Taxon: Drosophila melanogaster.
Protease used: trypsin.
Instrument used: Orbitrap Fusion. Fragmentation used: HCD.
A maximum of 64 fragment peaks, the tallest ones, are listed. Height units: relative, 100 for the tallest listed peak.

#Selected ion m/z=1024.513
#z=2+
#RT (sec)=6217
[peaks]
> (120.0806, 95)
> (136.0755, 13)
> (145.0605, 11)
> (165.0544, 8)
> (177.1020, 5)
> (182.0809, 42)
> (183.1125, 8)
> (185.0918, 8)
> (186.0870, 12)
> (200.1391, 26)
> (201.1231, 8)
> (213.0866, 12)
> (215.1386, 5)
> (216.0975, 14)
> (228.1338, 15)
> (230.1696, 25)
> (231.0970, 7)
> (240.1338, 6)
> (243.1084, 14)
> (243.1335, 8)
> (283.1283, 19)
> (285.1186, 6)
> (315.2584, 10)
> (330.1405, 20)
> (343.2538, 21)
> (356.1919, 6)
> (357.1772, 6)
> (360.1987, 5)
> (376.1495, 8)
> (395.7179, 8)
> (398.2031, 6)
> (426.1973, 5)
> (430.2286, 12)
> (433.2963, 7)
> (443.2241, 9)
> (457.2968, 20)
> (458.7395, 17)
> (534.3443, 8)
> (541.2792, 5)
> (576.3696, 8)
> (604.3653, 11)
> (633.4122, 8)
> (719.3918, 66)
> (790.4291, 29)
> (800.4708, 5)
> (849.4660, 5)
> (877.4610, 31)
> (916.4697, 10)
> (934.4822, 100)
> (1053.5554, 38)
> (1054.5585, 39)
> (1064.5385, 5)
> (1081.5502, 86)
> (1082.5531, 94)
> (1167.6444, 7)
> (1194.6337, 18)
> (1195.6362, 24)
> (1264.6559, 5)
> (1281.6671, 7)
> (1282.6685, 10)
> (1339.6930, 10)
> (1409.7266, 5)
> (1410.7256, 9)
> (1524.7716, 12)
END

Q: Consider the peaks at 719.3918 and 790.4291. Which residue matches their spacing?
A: Between the peaks lies a gap of 71.0373, matching alanine (A), for which the residue mass is 71.0371.

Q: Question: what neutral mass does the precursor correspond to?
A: The expression (m/z − 1.00728) × 2 evaluates to 2047.011 Da.

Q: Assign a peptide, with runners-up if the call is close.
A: [+229.1629]-INFDASGFISGANIETY
Probability: 0.99

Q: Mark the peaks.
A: 934.4822 = b7; 120.0806 = Imm-F; 1082.5531 = b8 M+1; 1081.5502 = b8; 719.3918 = b4; 182.0809 = y1; 1054.5585 = a8 M+1; 1053.5554 = a8; 877.4610 = b6; 790.4291 = b5; 200.1391 = NI-CO internal; 230.1696 = whole tag; 1195.6362 = b9 M+1; 343.2538 = b1; 330.1405 = SGAN internal; 457.2968 = b2; 283.1283 = y2; 1194.6337 = b9; 228.1338 = NI internal; 243.1084 = GAN internal; 216.0975 = ASG internal; 136.0755 = Imm-Y; 186.0870 = AN internal; 213.0866 = ET-H2O internal; 145.0605 = SG internal; 604.3653 = b3; 916.4697 = b7-H2O; 1282.6685 = b10 M+1; 315.2584 = a1; 1410.7256 = b12 M+1; 576.3696 = a3; 183.1125 = IS-H2O internal; 201.1231 = IS internal; 243.1335 = IE internal; 231.0970 = ET internal; 1281.6671 = b10; 357.1772 = NIE internal; 356.1919 = GANI internal; 215.1386 = IE-CO internal; 1409.7266 = b12; 849.4660 = a6

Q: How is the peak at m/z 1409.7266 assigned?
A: Assignment for m/z 1409.7266: b12, i.e. the first 12 residues (INFDASGFISGA), charge 1+.

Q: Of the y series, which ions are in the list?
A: y1 and y2.

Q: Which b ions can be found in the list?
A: b1, b2, b3, b4, b5, b6, b7, b8, b9, b10 and b12.